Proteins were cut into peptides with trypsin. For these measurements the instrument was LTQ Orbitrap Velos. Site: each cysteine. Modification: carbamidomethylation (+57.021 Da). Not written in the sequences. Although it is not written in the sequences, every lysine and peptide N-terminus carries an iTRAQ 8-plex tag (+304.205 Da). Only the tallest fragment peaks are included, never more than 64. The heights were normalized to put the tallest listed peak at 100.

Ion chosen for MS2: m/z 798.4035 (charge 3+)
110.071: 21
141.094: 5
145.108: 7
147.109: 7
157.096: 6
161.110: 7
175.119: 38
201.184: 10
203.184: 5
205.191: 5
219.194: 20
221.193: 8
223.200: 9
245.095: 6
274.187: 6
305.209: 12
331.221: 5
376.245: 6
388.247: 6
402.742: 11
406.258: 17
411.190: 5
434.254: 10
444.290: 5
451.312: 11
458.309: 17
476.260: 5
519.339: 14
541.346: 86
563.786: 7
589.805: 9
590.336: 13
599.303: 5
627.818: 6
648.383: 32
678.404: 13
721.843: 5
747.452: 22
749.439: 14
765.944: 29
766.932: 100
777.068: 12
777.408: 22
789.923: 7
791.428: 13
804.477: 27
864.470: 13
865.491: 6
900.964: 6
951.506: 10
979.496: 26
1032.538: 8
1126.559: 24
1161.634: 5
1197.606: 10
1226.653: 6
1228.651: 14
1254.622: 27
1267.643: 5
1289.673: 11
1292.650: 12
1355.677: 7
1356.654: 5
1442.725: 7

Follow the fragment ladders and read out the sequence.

Precursor m/z = 798.4035, charge = 3+, neutral mass = 2392.189 Da.

y series, read from the C-terminus, beginning at water plus a proton (19.018):
y1 175.119: +156.101 = R
y2 274.187: +99.068 = V
y4 444.290: +170.103 = a gap that could be A + V, or G + L/I
y5 541.346: +97.056 = P
y6 678.404: +137.058 = H
y7 749.439: +71.035 = A
y8 864.470: +115.031 = D
y9 979.496: +115.026 = D
y10 1126.559: +147.063 = F
y11 1197.606: +71.047 = A
y12 1254.622: +57.016 = G
y13 1355.677: +101.055 = T
y14 1442.725: +87.048 = S
Difference between MH+ and the last y ion: 950.47 = a stretch of undetermined residues

b fragments, read from the N-terminus, starting with one proton (1.007):
b1 406.258: +405.251 = T with the terminal +304.21
b2 519.339: +113.081 = L/I
b3 648.383: +129.044 = a mass that would fit E
b4 747.452: +99.069 = V
b5 804.477: +57.025 = G
b6 951.506: +147.029 = M(+15.99)
b ion 1267.643: +316.137 = a gap that could be C(+57.02) + R

That gives TL[129.044]VGM[Oxidation]STGAFDDAHP[170.103]VR; these steps do not settle the rest. L is written for L/I.

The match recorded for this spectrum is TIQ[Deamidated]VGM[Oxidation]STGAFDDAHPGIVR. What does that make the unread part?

Q[Deamidated] accounts for the 129.044 gap (calc. 129.043).
GI accounts for the 170.103 gap (calc. 170.106).
Calculated mass 2392.200 Da; observed 2392.189 Da.

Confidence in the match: 99%
Ion assignments: {"Imm-H": 110.071, "internal-VG": 157.096, "y(1)": 175.119, "y(2)": 274.187, "b(1)": 406.258, "y(4)": 444.290, "b(2)": 519.339, "y(5)": 541.346, "y(10)++": 563.786, "y(11)++": 599.303, "y(12)++": 627.818, "b(3)": 648.383, "y(6)": 678.404, "y(14)++": 721.843, "b(4)": 747.452, "y(7)": 749.439, "b(5)": 804.477, "y(8)": 864.470, "b(6)": 951.506, "y(9)": 979.496, "y(10)": 1126.559, "y(11)": 1197.606, "y(12)": 1254.622, "b(10)": 1267.643, "y(13)": 1355.677, "y(14)": 1442.725}